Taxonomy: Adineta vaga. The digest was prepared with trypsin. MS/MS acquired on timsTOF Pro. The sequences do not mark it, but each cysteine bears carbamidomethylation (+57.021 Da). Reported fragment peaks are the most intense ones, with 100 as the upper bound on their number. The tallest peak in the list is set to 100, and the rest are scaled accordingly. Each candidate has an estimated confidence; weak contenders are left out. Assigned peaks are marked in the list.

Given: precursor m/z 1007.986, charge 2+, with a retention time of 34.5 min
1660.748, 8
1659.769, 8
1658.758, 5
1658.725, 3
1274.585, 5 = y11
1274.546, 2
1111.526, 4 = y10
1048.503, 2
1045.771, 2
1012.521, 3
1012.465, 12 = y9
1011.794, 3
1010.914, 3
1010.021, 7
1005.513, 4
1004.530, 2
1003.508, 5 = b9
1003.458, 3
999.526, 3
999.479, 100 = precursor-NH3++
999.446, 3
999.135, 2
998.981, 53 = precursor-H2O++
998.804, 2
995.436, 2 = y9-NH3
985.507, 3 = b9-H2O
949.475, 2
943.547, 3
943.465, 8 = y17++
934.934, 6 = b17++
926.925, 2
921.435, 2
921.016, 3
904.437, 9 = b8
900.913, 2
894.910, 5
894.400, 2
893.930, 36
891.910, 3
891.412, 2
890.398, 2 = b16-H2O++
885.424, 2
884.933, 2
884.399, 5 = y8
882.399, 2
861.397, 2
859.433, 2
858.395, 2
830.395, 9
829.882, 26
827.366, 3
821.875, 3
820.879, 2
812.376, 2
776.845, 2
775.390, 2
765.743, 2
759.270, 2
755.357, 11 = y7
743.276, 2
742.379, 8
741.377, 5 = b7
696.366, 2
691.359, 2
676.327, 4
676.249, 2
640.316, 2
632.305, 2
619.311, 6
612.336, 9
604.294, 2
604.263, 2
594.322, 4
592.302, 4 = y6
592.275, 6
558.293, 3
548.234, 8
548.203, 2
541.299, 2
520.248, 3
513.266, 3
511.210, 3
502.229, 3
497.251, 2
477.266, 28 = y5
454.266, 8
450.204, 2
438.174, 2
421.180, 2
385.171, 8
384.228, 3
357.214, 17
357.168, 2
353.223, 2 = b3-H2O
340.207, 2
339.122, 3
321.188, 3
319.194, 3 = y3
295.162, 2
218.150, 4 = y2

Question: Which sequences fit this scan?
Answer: EIKPSADYVQEYDGTTAK
Confidence: 99%
Other candidates: -

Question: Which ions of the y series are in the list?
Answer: y2, y3, y5, y6, y7, y8, y9, y10, y11 and y17.

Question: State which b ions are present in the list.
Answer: b7, b8, b9 and b17.

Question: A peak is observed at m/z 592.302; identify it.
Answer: Ion y6 is the peak at m/z 592.302: the last 6 residues (DGTTAK), charge 1+.

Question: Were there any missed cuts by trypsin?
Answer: No missed cleavages.